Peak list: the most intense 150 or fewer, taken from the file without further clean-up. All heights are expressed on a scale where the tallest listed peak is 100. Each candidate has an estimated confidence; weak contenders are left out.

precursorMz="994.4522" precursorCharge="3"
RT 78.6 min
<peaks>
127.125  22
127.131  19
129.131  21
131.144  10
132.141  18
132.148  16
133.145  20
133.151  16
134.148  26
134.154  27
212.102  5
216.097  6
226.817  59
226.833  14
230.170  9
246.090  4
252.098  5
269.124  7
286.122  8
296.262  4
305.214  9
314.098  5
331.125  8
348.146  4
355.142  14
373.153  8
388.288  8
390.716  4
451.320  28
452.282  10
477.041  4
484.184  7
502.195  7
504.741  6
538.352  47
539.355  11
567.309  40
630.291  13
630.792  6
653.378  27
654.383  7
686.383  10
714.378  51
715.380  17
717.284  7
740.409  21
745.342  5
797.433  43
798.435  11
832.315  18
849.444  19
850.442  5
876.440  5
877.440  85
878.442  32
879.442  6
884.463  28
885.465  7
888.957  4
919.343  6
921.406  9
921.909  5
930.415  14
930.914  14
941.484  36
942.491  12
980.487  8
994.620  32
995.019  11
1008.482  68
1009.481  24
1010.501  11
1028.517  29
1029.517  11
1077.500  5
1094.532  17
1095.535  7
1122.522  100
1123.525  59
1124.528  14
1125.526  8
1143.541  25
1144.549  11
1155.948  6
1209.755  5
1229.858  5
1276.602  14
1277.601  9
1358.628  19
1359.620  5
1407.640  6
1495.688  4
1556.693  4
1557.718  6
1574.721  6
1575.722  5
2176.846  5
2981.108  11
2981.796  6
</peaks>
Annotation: 127.125 -> reporter; 127.131 -> reporter; 129.131 -> reporter; 131.144 -> reporter; 132.141 -> reporter; 132.148 -> reporter; 133.145 -> reporter; 133.151 -> reporter; 134.148 -> reporter; 134.154 -> reporter; 212.102 -> internal NP; 216.097 -> internal SQ; 246.090 -> internal MN; 269.124 -> internal NPG; 286.122 -> internal PGM; 305.214 -> cleaved tag; 331.125 -> internal SQD; 373.153 -> internal PGMS; 451.320 -> y1; 452.282 -> b1; 502.195 -> internal PGMSE; 538.352 -> y2; 539.355 -> y2 isotope; 567.309 -> b2; 653.378 -> y3; 654.383 -> y3 isotope; 686.383 -> a3; 714.378 -> b3; 715.380 -> b3 isotope; 740.409 -> y4; 797.433 -> y5; 798.435 -> y5 isotope; 849.444 -> a4; 850.442 -> a4 isotope; 877.440 -> b4; 878.442 -> b4 isotope; 879.442 -> b4 2nd isotope; 884.463 -> y6; 885.465 -> y6 isotope; 921.406 -> y16-H2O++; 921.909 -> y16-H2O++ isotope; 930.415 -> y16++; 930.914 -> y16++ isotope; 941.484 -> y7; 942.491 -> y7 isotope; 980.487 -> a5; 1008.482 -> b5; 1009.481 -> b5 isotope; 1010.501 -> y8-H2O; 1028.517 -> y8; 1029.517 -> y8 isotope; 1094.532 -> a6; 1095.535 -> a6 isotope; 1122.522 -> b6; 1123.525 -> b6 isotope; 1124.528 -> b6 2nd isotope; 1125.526 -> b6 3rd isotope; 1143.541 -> y9; 1144.549 -> y9 isotope; 1276.602 -> b8; 1277.601 -> b8 isotope; 1358.628 -> y11; 1359.620 -> y11 isotope; 1407.640 -> b9; 1556.693 -> y13-H2O; 1574.721 -> y13; 1575.722 -> y13 isotope
Candidate sequences:
* (tmtpro)-FDFYMNPGMSESQDSGSGSDSK(tmtpro) | very strong
Chemical formula: C114[13C]14H191N27[15N]4O46S2; Calculated mass: 2980.3352 Da; Matched intensity: 81%; Backbone bonds with an ion: 18 of 21; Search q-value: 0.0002; Taxon: Bdellovibrio bacteriovorus; Order taken from the database: P7-G8, S10-E11, S12-Q13

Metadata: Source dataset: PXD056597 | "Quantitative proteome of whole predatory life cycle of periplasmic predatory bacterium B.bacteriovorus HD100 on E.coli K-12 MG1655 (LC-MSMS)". Sampled organism(s): Bdellovibrio bacteriovorus HD100. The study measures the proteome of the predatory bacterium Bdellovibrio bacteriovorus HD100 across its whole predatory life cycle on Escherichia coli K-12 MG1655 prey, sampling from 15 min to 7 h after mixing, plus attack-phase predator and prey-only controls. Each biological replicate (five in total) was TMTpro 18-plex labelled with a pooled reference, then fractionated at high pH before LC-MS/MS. Experimental condition: strain: HD100 and K-12 MG1655; material: cell pellet; genotype: wild type; medium: Ca/HEPES buffer. The digesting enzyme was trypsin. MS used: Orbitrap Fusion Lumos.